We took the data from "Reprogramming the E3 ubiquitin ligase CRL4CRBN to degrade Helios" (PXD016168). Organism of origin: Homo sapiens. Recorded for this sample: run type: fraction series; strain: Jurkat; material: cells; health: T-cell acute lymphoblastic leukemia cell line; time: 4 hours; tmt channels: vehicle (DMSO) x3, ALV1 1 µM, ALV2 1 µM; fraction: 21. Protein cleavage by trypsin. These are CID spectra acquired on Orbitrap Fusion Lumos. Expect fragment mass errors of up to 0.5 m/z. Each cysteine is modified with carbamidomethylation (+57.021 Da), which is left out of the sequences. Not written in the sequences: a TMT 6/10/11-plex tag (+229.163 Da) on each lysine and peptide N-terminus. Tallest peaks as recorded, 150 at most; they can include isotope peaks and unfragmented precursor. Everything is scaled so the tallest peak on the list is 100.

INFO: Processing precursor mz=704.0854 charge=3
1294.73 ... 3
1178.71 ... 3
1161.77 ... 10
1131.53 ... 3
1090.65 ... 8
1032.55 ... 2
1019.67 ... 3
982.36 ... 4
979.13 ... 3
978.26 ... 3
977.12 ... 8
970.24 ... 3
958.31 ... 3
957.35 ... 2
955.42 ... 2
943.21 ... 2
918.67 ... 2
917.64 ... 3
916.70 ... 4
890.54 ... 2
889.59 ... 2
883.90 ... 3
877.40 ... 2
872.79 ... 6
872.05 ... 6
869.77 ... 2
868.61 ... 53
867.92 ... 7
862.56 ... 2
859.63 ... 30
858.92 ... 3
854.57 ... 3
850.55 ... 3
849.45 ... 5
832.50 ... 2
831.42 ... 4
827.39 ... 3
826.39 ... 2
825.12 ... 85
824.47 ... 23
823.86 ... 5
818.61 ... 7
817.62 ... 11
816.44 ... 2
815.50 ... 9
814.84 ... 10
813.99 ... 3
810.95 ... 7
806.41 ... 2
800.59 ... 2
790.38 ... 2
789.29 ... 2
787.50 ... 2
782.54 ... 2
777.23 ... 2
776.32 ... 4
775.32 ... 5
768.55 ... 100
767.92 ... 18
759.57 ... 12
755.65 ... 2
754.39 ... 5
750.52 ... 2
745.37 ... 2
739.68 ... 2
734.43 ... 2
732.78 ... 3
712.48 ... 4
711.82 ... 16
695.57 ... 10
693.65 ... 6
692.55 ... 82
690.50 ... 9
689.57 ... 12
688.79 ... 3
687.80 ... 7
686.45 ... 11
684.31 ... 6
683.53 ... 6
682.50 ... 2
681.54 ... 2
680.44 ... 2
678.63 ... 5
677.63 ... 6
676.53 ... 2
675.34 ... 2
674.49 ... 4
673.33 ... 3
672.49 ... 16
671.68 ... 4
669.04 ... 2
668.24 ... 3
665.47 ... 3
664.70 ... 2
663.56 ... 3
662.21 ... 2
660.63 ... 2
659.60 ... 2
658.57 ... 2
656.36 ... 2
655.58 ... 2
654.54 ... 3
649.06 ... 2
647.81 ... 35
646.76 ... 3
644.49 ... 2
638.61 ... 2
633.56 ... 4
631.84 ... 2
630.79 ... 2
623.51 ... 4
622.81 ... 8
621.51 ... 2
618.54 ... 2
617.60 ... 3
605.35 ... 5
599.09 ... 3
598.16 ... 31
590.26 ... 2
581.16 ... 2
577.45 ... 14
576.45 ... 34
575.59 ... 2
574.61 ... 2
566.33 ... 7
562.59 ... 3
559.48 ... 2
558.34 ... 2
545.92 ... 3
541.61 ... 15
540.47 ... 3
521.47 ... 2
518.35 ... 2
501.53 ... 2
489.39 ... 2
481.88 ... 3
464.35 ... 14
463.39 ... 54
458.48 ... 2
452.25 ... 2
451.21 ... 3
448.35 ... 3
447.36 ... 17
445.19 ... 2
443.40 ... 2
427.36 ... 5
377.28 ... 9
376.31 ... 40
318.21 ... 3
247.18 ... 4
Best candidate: HSQATAQQLVQLLSK
Reliability: near certain
Other candidates: nothing close
Mods: only the fixed ones
Formula: C87[13C]8H162N24[15N]2O27
Precursor error: +1.5 ppm
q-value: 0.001
Protein match: Serologically defined colon cancer antigen 8 (SDCCAG8, Q86SQ7)
Location: 669-683
Species: Homo sapiens
Assignments: y1+ +K at 376.31, y2+ +S at 463.39, y3+ +L at 576.45, y4+ +L at 689.57, y5+ +Q at 817.62, y6+ +V at 916.70, b5+ at 754.39, b8++ +AQQ at 541.61, b9++ +L at 598.16, b10++ +V at 647.81, b11++ +Q at 711.82, b12++ +L at 767.92, b13++ +L at 824.47, y4-NH3+ at 672.49, b13-H2O++ at 815.50, y1+ iso1 at 377.28, y2+ iso1 at 464.35, y3+ iso1 at 577.45, y4-NH3+ iso1 at 673.33, y5+ iso1 at 818.61